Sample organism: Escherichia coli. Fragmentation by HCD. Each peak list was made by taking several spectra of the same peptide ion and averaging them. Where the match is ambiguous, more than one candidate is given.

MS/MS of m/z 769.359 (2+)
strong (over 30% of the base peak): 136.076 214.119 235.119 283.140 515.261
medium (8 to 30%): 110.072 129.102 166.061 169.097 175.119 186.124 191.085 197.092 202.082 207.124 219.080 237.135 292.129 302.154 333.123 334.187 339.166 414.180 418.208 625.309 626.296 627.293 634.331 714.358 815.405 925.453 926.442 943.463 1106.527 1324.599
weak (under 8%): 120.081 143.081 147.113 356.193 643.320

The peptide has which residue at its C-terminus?
Tyrosine, i.e. Y.

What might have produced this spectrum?
VNSMYQTAQPHVY
Probability correct: 99%

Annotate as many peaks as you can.
418.208: y3 | 515.261: y4 | 643.320: y5 | 714.358: y6 | 815.405: y7 | 943.463: y8 | 1106.527: y9 | 1324.599: y11 | 214.119: b2 | 626.296: y5-NH3 | 925.453: y8-H2O | 926.442: y8-NH3 | 197.092: b2-NH3 | 283.140: b3-H2O | 414.180: b4-H2O | 186.124: a2 | 191.085: internal-SM-CO | 202.082: internal-NS | 207.124: internal-PH-CO | 219.080: internal-SM | 235.119: internal-PH | 237.135: internal-HV | 292.129: internal-YQ | 333.123: internal-NSM | 334.187: internal-PHV | 110.072: H immonium | 136.076: Y immonium

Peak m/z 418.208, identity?
That's y3 at m/z 418.208, in other words the last 3 residues (HVY), charge 1+.